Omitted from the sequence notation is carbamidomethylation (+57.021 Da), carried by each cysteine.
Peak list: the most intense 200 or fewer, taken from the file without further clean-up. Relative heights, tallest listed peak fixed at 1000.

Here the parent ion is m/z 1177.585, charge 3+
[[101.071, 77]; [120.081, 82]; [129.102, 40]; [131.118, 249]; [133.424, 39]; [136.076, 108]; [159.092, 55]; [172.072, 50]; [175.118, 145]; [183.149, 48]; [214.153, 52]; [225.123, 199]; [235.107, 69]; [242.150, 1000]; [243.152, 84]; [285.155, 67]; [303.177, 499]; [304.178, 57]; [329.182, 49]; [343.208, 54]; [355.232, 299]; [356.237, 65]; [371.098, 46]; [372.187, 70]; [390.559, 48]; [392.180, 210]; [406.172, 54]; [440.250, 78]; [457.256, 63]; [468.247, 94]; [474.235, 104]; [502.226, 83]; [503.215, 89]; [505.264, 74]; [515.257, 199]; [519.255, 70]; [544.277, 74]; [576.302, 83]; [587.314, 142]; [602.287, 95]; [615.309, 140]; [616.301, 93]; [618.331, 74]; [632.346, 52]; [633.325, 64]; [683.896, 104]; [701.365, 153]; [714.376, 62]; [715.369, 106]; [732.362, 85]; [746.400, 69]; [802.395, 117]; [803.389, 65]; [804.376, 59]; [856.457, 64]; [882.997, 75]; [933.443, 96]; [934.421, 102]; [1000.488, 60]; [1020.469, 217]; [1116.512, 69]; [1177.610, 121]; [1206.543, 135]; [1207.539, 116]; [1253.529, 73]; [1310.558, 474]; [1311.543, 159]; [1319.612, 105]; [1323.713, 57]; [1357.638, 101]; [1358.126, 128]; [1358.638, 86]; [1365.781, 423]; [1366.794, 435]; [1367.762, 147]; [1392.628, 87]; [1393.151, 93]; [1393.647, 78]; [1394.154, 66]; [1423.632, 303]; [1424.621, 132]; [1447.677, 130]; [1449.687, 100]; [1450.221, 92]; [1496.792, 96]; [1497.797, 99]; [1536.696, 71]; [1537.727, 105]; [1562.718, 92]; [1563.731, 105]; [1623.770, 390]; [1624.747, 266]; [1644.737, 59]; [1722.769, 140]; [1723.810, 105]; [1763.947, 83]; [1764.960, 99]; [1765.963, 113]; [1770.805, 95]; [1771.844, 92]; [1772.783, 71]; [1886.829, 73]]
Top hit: LQLYDLASGN[Deamidated]LLETIDAHDGALWSMSLSPDQR (fair) / LQLYDLASGNLLETIDAHDGALWSMSLSPDQR as its M+1 isotope (speculative)
A deamidated peptide is hard to tell from a heavier isotope of the unmodified one.
Precursor neutral mass: 3529.733 Da
Peak identities, assuming the first:
imm. Q	101.071
imm. Y	136.076
imm. W	159.092
y1+	175.118
a2+	214.153
b2-NH3+	225.123
b2+	242.150
b2+ M+1	243.152
y2+	303.177
y2+ M+1	304.178
internal LASG	329.182
b3+	355.232
b3+ M+1	356.237
internal LYD	392.180
y9-NH3++	502.226
internal LYDL	505.264
y4+	515.257
y5+	602.287
b5-H2O+	615.309
b5-NH3+	616.301
b5+	633.325
y6+	715.369
b6+	746.400
y7+	802.395
y8+	933.443
y17-H2O++	934.421
y9+	1020.469
y10+	1206.543
y10+ M+1	1207.539
y11+	1319.612
y25++	1357.638
y26++	1393.151
y26++ M+1	1393.647
y26++ M+2	1394.154
y13+	1447.677
y27++	1449.687
y14+	1562.718
y14+ M+1	1563.731
y16+	1770.805

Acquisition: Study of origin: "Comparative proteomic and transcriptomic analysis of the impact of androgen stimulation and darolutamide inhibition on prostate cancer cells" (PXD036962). Species: Homo sapiens. Recorded for this sample: strain: VCaP; material: prostate cancer cell line. Digestion protease: trypsin. The instrument in this experiment was Q Exactive Plus; ions were fragmented by HCD.